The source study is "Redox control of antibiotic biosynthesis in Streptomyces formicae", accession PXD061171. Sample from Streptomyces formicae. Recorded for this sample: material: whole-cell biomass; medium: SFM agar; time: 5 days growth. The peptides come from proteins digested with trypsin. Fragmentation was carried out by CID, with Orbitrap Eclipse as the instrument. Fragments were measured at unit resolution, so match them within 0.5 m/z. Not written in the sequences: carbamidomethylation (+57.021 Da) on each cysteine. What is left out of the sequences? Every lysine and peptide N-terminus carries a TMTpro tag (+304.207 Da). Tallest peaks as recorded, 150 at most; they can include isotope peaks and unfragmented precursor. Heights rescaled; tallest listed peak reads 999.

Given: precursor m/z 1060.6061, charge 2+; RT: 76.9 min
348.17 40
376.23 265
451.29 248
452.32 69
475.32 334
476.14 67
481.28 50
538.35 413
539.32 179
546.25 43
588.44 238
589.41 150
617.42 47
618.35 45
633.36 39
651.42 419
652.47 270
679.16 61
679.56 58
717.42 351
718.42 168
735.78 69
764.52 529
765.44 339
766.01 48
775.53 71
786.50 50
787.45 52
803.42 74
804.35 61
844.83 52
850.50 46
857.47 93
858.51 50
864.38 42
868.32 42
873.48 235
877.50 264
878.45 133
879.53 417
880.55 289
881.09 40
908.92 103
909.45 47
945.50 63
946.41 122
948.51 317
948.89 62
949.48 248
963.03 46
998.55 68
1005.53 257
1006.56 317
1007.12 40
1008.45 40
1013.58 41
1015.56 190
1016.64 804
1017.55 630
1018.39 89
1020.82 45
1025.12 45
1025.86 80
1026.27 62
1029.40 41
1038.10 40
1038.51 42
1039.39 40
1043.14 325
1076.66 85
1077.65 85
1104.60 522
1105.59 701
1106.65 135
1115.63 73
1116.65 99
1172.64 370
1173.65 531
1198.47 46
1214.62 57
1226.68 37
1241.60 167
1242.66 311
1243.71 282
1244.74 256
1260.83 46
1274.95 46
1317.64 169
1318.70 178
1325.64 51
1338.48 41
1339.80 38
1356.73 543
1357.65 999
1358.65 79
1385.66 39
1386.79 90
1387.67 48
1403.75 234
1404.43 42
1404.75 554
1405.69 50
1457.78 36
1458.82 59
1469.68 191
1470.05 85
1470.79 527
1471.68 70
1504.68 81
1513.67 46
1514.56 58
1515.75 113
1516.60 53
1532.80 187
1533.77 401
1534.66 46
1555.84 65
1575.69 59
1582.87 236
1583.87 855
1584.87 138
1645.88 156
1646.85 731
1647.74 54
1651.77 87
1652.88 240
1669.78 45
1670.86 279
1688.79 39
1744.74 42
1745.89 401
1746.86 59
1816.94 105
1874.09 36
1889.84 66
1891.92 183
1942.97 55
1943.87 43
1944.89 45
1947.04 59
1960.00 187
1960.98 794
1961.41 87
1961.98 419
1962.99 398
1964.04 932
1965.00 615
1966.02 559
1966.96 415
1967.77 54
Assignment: AVLECAGVHDILSK, probability 99%
Chemical formula: C81[13C]14H160N20[15N]4O27S
Calculated monoisotopic mass: 2119.1957 Da
Precursor error: +0.9 ppm
Neutral mass: 2119.198 Da
Order taken from the database: none
Marked peaks:
- 1016.64: y6
- 1017.55: y6 13C
- 1356.73: b10
- 764.52: y4
- 1104.60: b8
- 651.42: y3
- 879.53: y5
- 538.35: y2
- 1172.64: y8
- 717.42: b4
- 765.44: y4 13C
- 475.32: b2
- 948.51: b6
- 880.55: y5 13C
- 1243.71: y9
- 376.23: b1
- 877.50: b5
- 1005.53: b7
- 1244.74: y9 13C
- 451.29: y1
- 588.44: b3
- 1582.87: b12
- 873.48: y13++
- 1403.75: y10
- 1469.68: b11
- 1532.80: y11
- 539.32: y2 13C
- 718.42: b4 13C
- 1241.60: b9
- 1645.88: y12
- 878.45: b5 13C
- 1515.75: y11-NH3
- 1386.79: y10-NH3
- 1115.63: y7
- 452.32: y1 13C
- 998.55: y6-H2O
- 476.14: b2 13C
- 1516.60: y11-NH3 13C
- 1387.67: y10-NH3 13C
- 1669.78: b13
- 348.17: a1
- 633.36: y3-H2O
- 1385.66: y10-H2O
- 1226.68: y9-NH3